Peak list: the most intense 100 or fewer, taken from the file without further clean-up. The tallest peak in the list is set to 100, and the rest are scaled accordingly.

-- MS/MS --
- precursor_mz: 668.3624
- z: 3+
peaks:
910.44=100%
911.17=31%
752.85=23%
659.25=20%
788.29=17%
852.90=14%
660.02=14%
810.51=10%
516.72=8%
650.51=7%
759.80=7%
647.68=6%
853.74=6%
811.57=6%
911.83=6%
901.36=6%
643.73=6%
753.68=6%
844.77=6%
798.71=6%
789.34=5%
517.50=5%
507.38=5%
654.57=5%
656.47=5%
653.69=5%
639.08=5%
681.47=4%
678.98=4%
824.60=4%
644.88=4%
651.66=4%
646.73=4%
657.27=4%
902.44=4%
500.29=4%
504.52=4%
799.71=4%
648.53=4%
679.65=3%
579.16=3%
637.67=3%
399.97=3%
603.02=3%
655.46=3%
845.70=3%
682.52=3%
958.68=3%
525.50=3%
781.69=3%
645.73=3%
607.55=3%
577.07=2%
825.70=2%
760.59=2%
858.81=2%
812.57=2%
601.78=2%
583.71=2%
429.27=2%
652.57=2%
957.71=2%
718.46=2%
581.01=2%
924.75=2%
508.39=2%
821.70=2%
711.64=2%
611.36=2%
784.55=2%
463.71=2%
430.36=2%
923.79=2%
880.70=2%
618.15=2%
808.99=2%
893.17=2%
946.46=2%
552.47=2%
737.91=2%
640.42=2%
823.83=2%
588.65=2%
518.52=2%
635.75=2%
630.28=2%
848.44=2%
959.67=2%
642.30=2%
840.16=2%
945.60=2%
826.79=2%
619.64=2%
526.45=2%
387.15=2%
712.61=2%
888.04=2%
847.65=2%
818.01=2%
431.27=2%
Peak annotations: {"500.29": "b5", "718.46": "b7", "752.85": "y13^2+", "788.29": "y14^2+", "852.90": "y15^2+", "910.44": "y16^2+"}
Rank 1: ALDEAFAETEKPTLIQVK
Confidence in the match: 0.99
Molecular formula: C90H147N21O30
Calculated mass: 2002.0623 Da
Share of listed intensity explained: 31%
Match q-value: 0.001
Order not shown by the fragments: A1-L2, F6-A7, E8-K18

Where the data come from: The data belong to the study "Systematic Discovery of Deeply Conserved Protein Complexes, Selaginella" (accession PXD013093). The biological source of the sample is Selaginella moellendorffii. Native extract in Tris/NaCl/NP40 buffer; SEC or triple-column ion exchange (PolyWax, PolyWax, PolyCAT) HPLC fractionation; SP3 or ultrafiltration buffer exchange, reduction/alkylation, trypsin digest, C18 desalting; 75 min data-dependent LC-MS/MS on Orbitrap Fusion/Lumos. The digest was prepared with trypsin. Mass spectrometer used: Orbitrap Fusion Lumos. Low-resolution MS/MS; allow 0.5 m/z on fragment masses.